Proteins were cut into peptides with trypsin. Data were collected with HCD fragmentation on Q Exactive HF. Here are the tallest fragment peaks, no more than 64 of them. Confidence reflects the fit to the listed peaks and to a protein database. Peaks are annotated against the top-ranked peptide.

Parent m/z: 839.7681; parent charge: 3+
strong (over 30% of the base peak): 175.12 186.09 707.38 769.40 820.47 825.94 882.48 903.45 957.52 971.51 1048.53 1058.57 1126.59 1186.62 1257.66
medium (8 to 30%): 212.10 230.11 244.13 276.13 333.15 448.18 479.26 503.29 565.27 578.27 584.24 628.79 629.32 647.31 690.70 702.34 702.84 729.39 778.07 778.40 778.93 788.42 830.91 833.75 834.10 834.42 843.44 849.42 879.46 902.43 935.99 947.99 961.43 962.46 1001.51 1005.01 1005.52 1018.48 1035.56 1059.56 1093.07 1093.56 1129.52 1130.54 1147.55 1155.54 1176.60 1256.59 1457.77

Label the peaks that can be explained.
175.12 = y(1) +R, 503.29 = y(4) +TNI, 707.38 = y(6) +GF, 820.47 = y(7) +L, 957.52 = y(8) +H, 479.26 = y(8)++, 1058.57 = y(9) +T, 1186.62 = y(10) +Q, 1257.66 = y(11) +A, 1457.77 = y(13) +SL, 729.39 = y(13)++, 778.93 = y(14)++ +V, 843.44 = y(15)++ +E, 935.99 = y(17)++ +NA, 971.51 = y(18)++ +A, 1035.56 = y(19)++ +K, 1093.07 = y(20)++ +D, 778.07 = y(21)+++ +F, 186.09 = b(2) +AN, 333.15 = b(3) +F, 448.18 = b(4) +D, 647.31 = b(6) +KA, 961.43 = b(9) +NAE, 1147.55 = b(11) +VS, 849.42 = b(16)++, 1129.52 = b(11)-H2O, 565.27 = b(11)-H2O++, 833.75 = precursor-H2O+++, 834.10 = precursor-NH3+++, 212.10 = int QT-H2O, 230.11 = int QT, 244.13 = int DK, 778.40 = y(21)+++ 13C

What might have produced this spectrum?
ANFDKANAEVSLAQTHLGFTNIR
P(correct): 0.99